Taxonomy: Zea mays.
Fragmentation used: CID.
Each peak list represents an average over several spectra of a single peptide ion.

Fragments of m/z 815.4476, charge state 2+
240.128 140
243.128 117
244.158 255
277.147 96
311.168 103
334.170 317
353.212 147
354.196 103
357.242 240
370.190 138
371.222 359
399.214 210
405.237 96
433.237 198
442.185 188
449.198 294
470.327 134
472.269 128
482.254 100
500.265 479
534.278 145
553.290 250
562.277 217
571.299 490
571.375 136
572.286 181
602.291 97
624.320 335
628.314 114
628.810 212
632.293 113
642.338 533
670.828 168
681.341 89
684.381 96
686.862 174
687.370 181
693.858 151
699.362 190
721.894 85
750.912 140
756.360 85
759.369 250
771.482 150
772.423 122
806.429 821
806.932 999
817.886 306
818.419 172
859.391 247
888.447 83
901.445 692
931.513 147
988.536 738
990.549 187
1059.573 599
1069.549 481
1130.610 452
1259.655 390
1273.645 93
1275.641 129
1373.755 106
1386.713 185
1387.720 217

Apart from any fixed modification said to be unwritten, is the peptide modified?
Yes - carbamidomethylation on C8.

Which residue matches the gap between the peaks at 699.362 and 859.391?
A residue mass of 160.031, that of cysteine (C) with carbamidomethylation, matches the observed gap of 160.029.

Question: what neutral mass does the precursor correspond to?
Subtract 1.00728 from the m/z and multiply the result by 2: 1628.881 Da.

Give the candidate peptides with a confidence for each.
{"EKLEAAGC[+57.0215]SLTLLPK": "very high, 99%"}

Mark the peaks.
244.158 (y2), 357.242 (y3), 470.327 (y4), 571.375 (y5), 771.482 (y7), 931.513 (y8), 988.536 (y9), 1059.573 (y10), 1130.610 (y11), 1259.655 (y12), 686.862 (y13²⁺), 750.912 (y14²⁺), 371.222 (b3), 500.265 (b4), 571.299 (b5), 642.338 (b6), 699.362 (b7), 859.391 (b8), 1273.645 (b12), 1386.713 (b13), 693.858 (b13²⁺), 240.128 (b2-H2O), 353.212 (b3-H2O), 354.196 (b3-NH3), 482.254 (b4-H2O), 553.290 (b5-H2O), 624.320 (b6-H2O), 681.341 (b7-H2O), 628.314 (b12-H2O²⁺), 628.810 (b12-NH3²⁺), 472.269 (a4), 806.429 (p-H2O²⁺), 806.932 (p-NH3²⁺), 243.128 (int(LE)), 687.370 (y13²⁺ iso1), 1387.720 (b13 iso1)

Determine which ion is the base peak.
m/z 806.932 is labelled p-NH3²⁺, which refers to the whole peptide after loss of ammonia.